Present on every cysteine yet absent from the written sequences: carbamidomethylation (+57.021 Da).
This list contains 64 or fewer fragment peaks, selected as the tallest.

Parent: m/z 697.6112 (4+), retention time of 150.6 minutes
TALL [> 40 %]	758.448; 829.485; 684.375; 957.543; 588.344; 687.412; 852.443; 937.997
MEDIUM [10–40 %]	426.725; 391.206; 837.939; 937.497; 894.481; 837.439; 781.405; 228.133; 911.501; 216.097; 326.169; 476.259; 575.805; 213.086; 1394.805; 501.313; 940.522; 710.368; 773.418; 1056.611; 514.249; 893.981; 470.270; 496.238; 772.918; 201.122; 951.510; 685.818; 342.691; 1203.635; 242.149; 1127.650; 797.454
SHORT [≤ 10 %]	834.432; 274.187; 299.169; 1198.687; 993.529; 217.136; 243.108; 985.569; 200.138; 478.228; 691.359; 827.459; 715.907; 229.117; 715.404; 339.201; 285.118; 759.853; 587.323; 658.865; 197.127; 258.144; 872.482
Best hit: NQDFQTALHSLDFFLVNLPNNAIR
Conf.: fairly confident, 90%
Modifications: none; Formula: C126H191N35O37; Backbone bonds with an ion: 6 of 23; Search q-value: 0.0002; Measured neutral mass: 2786.416 Da; Residues the ladder does not order: N1-Q2, D3-D12, F13-V16, N20-R24
Identified fragments: y5 587.32 | y6 684.38 | y6^2+ 342.69 | y7 797.45 | y8 911.50 | b2 243.11 | b12^2+ 685.82 | y8-NH3 894.48

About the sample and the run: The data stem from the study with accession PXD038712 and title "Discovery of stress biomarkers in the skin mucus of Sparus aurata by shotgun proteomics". The sample under study is from Sparus aurata. Sample details: material: skin mucus; treatment: hypoxia. Proteolysis was carried out with trypsin. Analysis was carried out on Q Exactive.